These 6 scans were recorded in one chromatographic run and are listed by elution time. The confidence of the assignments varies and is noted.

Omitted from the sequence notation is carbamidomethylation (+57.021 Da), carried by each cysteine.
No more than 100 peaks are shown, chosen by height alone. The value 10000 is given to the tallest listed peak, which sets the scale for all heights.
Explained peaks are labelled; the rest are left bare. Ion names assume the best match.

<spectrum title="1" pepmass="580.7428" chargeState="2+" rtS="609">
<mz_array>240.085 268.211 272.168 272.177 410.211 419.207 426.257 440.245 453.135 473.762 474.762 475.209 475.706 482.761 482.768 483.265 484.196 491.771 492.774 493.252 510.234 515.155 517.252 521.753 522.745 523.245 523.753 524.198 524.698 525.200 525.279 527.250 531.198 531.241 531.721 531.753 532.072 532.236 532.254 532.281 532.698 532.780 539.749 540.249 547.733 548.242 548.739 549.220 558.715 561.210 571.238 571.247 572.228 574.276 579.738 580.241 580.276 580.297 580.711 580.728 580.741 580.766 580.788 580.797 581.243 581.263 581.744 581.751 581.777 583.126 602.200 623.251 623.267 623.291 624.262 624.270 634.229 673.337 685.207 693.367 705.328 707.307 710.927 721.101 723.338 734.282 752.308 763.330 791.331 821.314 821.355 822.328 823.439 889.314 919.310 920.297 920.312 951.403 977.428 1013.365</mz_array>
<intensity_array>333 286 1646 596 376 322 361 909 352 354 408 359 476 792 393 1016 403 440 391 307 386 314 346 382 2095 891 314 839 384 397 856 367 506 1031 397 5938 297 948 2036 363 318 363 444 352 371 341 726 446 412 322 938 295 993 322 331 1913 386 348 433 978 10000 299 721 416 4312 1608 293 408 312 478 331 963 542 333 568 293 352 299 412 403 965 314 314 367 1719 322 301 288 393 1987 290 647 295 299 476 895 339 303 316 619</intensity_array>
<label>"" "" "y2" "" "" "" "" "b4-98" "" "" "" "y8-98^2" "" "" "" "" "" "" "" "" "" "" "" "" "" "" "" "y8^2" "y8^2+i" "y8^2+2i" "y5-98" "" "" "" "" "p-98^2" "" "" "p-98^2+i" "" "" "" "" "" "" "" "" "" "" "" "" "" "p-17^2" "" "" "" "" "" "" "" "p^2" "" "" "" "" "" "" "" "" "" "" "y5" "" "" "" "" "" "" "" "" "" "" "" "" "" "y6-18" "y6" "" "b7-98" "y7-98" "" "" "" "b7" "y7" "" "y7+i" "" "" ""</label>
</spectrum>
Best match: IKS[+79.9663]EPSS[+79.9663]PR
Confidence: 90%
Other contenders: IKS[+79.9663]EPS[+79.9663]SPR [5%]
The doubt is over which residue is modified.
Precursor error: +3.0 ppm
Share of listed intensity explained: 39%
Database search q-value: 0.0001
Species: Homo sapiens

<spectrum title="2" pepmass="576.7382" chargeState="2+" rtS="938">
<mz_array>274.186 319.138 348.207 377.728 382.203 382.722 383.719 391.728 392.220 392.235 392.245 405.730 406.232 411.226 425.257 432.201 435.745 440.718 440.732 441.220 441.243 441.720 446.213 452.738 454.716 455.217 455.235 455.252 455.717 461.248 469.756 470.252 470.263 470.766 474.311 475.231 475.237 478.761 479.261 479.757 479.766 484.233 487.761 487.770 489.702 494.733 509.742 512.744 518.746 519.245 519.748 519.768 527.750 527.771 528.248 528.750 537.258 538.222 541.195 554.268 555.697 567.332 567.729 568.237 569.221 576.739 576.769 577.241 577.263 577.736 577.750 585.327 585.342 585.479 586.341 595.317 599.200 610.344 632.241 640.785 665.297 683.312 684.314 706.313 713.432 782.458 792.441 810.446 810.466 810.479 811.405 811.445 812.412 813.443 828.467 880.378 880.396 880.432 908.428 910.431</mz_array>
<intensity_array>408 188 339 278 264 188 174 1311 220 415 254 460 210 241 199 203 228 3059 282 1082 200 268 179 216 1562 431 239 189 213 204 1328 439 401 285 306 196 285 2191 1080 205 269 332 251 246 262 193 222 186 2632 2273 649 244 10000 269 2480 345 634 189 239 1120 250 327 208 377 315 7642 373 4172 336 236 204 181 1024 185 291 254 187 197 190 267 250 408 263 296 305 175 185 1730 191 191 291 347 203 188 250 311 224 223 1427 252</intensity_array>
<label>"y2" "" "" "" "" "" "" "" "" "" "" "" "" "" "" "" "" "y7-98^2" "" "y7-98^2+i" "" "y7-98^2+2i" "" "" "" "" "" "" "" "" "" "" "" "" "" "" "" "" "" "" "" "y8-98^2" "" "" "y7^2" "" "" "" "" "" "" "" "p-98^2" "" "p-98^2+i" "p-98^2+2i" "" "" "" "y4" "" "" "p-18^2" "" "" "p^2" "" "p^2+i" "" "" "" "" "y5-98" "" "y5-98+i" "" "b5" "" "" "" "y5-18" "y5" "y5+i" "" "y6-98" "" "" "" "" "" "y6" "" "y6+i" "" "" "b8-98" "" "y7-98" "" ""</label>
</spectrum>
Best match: SSS[+79.9663]KES[+79.9663]LVR
Confidence: 95%
Precursor error: -0.6 ppm
Share of listed intensity explained: 51%
Species: Homo sapiens

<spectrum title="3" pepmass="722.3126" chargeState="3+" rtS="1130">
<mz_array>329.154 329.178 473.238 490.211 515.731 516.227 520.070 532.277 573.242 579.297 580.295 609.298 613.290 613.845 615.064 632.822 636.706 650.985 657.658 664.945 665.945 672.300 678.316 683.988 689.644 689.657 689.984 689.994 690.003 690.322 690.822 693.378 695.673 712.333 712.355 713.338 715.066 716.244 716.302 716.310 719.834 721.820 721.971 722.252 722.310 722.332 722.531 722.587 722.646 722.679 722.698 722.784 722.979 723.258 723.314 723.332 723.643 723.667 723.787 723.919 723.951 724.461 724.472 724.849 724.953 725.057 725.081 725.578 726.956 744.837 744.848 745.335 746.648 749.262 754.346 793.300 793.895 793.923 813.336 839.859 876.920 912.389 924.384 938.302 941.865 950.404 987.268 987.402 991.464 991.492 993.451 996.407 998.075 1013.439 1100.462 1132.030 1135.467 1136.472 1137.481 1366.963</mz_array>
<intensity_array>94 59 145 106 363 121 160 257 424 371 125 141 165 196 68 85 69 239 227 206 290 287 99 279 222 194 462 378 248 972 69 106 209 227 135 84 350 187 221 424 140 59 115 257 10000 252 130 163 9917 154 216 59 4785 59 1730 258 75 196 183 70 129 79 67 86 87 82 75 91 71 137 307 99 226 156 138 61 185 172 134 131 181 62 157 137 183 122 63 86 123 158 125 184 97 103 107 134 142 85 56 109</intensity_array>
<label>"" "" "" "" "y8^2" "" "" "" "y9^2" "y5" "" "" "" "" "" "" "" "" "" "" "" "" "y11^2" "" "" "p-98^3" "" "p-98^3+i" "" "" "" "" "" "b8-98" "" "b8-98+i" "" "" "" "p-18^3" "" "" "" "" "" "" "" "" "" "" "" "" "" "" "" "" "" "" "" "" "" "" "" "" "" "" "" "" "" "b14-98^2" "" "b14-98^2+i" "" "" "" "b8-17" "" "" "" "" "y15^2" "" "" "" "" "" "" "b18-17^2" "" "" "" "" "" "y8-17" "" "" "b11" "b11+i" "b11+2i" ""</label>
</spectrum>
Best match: AS[+79.9663]SSGPRSPLDQRS[+79.9663]PYGSR
Confidence: 30%
Other contenders: ASSS[+79.9663]GPRSPLDQRS[+79.9663]PYGSR [25%]; ASS[+79.9663]SGPRSPLDQRS[+79.9663]PYGSR [15%]; ASSSGPRS[+79.9663]PLDQRS[+79.9663]PYGSR [10%]
The doubt is over which residue is modified.

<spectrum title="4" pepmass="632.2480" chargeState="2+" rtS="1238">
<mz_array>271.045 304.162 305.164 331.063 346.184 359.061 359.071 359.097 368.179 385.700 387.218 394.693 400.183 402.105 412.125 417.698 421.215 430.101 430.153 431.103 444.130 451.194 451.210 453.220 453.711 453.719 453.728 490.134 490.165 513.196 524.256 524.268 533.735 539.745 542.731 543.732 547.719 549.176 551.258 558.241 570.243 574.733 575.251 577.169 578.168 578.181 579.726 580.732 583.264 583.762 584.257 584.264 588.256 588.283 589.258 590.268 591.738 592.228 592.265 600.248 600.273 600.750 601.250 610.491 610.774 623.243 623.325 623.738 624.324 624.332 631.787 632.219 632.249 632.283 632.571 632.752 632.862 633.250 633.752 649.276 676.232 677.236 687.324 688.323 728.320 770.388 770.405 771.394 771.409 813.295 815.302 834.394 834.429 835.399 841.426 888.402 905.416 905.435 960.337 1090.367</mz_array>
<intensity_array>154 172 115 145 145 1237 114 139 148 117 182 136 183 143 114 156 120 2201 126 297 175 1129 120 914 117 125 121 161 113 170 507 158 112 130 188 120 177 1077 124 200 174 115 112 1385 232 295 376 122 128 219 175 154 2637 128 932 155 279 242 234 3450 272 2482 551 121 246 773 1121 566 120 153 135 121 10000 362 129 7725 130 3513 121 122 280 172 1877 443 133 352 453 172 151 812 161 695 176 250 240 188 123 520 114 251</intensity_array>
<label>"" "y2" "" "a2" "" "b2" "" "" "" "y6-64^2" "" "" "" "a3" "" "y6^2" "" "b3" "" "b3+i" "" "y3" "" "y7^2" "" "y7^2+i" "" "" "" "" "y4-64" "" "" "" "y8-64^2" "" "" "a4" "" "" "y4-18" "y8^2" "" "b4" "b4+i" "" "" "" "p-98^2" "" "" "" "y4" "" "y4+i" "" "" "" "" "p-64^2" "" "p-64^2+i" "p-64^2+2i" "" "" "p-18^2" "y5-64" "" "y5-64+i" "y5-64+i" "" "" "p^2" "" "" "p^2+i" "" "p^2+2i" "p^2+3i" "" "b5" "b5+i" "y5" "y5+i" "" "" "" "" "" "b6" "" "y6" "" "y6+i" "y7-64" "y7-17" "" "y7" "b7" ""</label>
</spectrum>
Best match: DY[+79.9663]AFVHM[+15.9949]ER
Confidence: 99%
Precursor error: +1.8 ppm
Share of listed intensity explained: 83%
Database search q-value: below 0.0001

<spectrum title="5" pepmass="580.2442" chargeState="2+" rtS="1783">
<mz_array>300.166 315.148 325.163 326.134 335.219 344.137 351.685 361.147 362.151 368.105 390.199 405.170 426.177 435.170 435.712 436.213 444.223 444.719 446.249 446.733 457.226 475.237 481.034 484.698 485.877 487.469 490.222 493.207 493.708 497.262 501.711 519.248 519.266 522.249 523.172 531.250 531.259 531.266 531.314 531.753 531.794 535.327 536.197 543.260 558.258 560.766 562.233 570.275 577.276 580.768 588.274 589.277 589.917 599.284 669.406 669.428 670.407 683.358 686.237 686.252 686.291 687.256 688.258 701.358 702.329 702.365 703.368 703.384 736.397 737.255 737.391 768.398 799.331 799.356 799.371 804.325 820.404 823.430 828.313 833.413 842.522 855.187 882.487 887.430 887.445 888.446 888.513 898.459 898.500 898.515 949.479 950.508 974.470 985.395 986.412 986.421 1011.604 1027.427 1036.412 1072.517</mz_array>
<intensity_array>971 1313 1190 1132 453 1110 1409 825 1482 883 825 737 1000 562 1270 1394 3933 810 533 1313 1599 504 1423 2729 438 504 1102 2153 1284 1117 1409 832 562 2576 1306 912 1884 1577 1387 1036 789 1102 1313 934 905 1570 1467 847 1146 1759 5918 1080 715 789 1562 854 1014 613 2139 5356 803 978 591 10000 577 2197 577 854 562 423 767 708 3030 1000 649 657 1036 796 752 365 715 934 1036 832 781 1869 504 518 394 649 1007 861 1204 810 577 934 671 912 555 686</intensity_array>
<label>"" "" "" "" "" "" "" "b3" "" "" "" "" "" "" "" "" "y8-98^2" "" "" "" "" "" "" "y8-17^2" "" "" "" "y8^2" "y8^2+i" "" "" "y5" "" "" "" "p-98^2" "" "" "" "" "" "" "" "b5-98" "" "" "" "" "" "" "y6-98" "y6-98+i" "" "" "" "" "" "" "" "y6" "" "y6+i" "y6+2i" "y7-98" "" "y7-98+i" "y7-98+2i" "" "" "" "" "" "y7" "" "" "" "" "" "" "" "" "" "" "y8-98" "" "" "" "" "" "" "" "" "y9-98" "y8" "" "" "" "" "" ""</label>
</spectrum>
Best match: SSWLS[+79.9663]TEGGR
Confidence: 95%
Precursor error: +2.7 ppm
Share of listed intensity explained: 37%
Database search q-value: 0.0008
Species: Homo sapiens

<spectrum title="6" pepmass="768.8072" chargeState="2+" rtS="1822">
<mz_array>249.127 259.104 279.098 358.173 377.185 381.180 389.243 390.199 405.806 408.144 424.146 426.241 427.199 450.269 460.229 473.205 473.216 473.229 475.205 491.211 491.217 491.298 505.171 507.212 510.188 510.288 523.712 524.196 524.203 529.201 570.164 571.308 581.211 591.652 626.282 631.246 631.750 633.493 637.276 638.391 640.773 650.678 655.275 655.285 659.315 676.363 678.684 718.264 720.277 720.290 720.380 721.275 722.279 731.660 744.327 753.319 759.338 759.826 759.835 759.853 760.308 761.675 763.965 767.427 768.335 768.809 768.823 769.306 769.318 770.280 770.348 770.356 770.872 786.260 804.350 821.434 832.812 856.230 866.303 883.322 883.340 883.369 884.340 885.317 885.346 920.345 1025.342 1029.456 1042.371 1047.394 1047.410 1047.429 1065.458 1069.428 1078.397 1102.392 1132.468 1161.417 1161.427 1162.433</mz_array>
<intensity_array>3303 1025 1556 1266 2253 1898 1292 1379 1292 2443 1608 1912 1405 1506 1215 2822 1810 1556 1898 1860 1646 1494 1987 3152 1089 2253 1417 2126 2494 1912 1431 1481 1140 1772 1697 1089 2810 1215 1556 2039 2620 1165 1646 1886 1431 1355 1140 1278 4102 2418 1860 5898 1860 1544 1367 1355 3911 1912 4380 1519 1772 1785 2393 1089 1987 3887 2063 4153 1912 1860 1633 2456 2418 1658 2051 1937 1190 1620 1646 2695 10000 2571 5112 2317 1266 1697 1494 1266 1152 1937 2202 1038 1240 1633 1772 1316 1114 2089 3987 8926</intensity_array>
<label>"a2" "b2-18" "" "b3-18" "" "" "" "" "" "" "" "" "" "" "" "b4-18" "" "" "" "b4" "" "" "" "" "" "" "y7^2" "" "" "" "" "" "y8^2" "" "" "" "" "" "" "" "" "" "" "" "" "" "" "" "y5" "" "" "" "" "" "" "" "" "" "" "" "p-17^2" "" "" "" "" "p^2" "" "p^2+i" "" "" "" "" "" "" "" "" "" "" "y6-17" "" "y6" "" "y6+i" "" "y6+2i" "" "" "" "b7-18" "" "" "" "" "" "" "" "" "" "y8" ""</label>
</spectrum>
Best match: EFVDYYY[+79.9663]STNR
Confidence: 98%
Precursor error: +1.9 ppm
Share of listed intensity explained: 24%
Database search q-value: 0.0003
Species: Homo sapiens

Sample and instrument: This sample is of Homo sapiens origin. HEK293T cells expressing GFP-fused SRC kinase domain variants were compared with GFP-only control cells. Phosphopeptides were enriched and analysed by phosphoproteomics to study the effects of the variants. Experimental condition: strain: HEK293T; material: cell lysate; extract: TiO2 phosphopeptide enrichment. Proteolytic enzyme: trypsin.